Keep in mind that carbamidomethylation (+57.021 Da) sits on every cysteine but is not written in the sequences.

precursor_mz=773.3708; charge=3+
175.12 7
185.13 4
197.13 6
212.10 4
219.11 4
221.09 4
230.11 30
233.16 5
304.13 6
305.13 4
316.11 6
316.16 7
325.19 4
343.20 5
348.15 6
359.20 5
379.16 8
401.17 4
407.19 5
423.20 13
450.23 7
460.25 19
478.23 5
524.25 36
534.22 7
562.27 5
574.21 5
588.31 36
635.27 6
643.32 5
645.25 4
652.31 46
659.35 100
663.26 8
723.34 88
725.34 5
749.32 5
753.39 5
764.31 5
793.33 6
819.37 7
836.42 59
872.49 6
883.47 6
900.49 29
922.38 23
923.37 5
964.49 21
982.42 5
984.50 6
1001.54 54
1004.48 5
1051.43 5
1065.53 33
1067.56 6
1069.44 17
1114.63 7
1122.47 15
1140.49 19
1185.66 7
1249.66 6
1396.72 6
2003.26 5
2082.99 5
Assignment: ASYGVEDAEFAITQLAQTTM(ox)R
Estimated confidence: high
Not ruled out: nothing close
Mass error: +0.4 ppm; Bonds covered: 14 of 20; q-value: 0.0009; From protein: Uncharacterized protein C16G5.07c,Stomatin-like protein 2, mitochondrial (MEDL_5440, A0A8S3Q175); Protein positions: 85-105; Peptide ends: one end was not made by the enzyme
Interpreted peaks:
- 175.12: y1
- 185.13: internal AI
- 219.11: internal FA
- 221.09: internal YG
- 230.11: internal TQ
- 304.13: b3-H2O
- 305.13: y2-NH3
- 316.11: internal EDA
- 325.19: internal ITQ-H2O
- 343.20: internal ITQ
- 348.15: internal AEF
- 359.20: y3-CH4SO
- 379.16: b4
- 407.19: internal SYGV
- 423.20: y3
- 450.23: a5
- 460.25: y4-CH4SO
- 478.23: b5
- 524.25: y4
- 588.31: y5-CH4SO
- 635.27: y5-NH3
- 652.31: y5
- 659.35: y6-CH4SO
- 723.34: y6
- 793.33: b8
- 836.42: y7
- 900.49: y8-CH4SO
- 922.38: b9
- 964.49: y8
- 1001.54: y9-CH4SO
- 1051.43: b10-H2O
- 1065.53: y9
- 1069.44: b10
- 1122.47: b11-H2O
- 1140.49: b11
- 1185.66: y11-CH4SO
- 1249.66: y11
- 1396.72: y12

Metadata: The sample was obtained from Mytilus edulis. Sample conditions: material: digestive gland mitochondria; extract: phosphoprotein enrichment; treatment: hypoxia-reoxygenation (10 min anoxia, 15 min reoxygenation). Enzyme used for proteolysis: trypsin. For these measurements the instrument was Q Exactive.